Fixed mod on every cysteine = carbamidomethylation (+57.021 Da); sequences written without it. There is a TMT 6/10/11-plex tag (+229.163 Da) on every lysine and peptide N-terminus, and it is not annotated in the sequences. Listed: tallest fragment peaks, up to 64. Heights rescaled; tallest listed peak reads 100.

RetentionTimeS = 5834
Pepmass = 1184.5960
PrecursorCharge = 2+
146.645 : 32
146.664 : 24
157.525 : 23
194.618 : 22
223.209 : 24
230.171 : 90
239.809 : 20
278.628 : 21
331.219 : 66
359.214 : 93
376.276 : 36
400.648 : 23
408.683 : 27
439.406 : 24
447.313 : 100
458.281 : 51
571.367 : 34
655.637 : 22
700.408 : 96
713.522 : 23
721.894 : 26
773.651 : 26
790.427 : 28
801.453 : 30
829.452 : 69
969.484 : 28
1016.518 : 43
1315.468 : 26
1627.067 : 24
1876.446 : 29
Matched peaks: y1 = 376.276 | y2 = 447.313 | y5 = 790.427 | y7 = 1016.518 | b1 = 359.214 | b2 = 458.281 | b3 = 571.367 | b4 = 700.408 | b5 = 829.452 | a1 = 331.219 | a5 = 801.453 | cleaved tag = 230.171
Potential peptides:
  EVLEEISCYPENNDAK (99%)
Theoretical neutral mass: 2367.1670 Da
Precursor mass error: +4.4 ppm
Share of listed intensity explained: 62%
Bond coverage: 9 of 15
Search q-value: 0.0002
From protein: Peripheral plasma membrane protein CASK (Cask, O70589)
Order not fixed by the main ion series: I6-Y9, P10-E11, N12-D14

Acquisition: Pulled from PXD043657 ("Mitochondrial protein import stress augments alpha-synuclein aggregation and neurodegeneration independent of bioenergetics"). The biological source of the sample is Mus musculus. Mouse model of Parkinson disease expressing A53T alpha-synuclein was compared with the same model carrying a mild mitochondrial protein import clogger (Ant1 mutant). Detergent-insoluble fractions of spinal cord were analysed by TMT proteomics to find co-aggregating mitochondrial proteins. Recorded for this sample: material: spinal cord, Triton X-100 insoluble fraction; extract: 0.5% Triton X-100 insoluble fraction. The proteins underwent trypsin digestion. Instrument: Orbitrap Fusion Lumos.